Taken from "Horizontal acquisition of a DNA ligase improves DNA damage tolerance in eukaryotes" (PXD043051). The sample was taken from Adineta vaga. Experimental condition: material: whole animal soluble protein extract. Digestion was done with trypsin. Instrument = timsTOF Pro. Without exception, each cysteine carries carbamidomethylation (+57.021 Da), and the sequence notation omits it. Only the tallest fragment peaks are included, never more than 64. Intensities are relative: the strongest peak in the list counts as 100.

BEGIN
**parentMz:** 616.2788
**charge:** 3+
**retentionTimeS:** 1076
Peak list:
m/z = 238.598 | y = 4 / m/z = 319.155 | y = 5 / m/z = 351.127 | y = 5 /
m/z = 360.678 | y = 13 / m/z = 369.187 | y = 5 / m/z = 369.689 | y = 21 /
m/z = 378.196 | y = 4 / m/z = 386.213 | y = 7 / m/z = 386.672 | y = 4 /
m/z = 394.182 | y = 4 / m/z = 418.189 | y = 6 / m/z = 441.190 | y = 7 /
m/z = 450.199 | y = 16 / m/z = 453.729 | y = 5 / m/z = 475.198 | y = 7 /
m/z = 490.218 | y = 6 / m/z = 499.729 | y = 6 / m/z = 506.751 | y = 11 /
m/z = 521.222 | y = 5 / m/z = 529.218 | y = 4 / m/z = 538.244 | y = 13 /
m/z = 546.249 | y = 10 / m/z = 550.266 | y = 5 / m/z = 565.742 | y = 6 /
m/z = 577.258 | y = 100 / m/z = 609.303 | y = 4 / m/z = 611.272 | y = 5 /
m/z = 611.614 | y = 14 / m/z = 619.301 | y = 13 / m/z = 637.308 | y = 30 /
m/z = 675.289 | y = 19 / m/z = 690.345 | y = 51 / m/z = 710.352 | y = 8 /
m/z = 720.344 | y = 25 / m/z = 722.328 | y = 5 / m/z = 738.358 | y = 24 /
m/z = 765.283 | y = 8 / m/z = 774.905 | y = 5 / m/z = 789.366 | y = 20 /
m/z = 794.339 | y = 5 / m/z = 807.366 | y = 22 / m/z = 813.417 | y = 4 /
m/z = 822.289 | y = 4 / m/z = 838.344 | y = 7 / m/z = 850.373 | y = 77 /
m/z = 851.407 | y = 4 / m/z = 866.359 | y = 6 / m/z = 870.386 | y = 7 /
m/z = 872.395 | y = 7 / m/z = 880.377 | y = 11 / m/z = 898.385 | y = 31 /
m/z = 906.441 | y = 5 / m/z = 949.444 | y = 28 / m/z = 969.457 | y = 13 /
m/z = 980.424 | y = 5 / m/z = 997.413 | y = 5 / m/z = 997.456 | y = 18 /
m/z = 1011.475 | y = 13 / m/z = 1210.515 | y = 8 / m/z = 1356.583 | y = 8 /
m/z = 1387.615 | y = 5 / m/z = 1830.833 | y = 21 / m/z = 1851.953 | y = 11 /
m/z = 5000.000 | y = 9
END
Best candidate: GHQQSVTCVCISNDNK (confidence 0.99)
PTMs: only the fixed ones; Formula: C72H119N25O28S2; Calculated mass: 1845.8098 Da; Intensity explained: 58%; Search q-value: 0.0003; Neutral mass: 1845.815 Da
Fragment annotation:
y5 577.258
y6 690.345
y7 850.373
y8 949.444
y10 1210.515
b5 538.244
b6 637.308
b6^2+ 319.155
b7 738.358
b8 898.385
b9 997.456
b6-18 619.301
b7-18 720.344
b7-18^2+ 360.678
b8-18 880.377
b8-17^2+ 441.190
b9-17 980.424
a8 870.386
a9 969.457
int HQQ 394.182
int CISN 475.198